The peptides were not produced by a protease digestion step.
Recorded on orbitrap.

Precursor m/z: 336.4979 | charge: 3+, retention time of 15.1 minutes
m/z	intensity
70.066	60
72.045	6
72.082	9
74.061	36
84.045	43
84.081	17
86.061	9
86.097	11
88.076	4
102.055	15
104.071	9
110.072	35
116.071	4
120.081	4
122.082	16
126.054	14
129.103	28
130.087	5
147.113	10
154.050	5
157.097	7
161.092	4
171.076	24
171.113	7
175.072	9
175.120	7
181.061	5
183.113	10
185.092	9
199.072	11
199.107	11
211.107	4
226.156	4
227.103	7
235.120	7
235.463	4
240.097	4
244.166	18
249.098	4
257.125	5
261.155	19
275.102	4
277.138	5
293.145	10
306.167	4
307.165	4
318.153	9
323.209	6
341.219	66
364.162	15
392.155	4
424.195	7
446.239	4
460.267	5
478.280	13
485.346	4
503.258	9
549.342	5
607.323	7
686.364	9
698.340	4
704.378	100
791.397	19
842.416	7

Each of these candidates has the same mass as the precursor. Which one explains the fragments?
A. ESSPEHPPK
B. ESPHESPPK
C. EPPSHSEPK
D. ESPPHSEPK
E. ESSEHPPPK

Answer: A
Compare the matched b and y ions: 9 for A, 6 for B, 4 for C, 4 for D and 7 for E.

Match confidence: 0.99
Explained peaks:
- 704.38: y6
- 341.22: y3
- 70.07: immonium P
- 84.05: immonium E-H2O
- 74.06: y1++
- 110.07: immonium H
- 129.10: y1-H2O
- 791.40: y7
- 244.17: y2
- 84.08: immonium K-NH3
- 102.06: a1
- 364.16: int PEH
- 478.28: y4
- 199.07: b2-H2O
- 199.11: int PE-CO
- 147.11: y1
- 175.07: int SS
- 185.09: int SP
- 686.36: y6-H2O
- 171.11: y3++
- 157.10: int SP-CO
- 227.10: int PE
- 607.32: y5
- 235.12: int HP
- 323.21: y3-H2O
- 460.27: y4-H2O
- 130.09: y1-NH3
- 226.16: y2-H2O
- 235.46: y6+++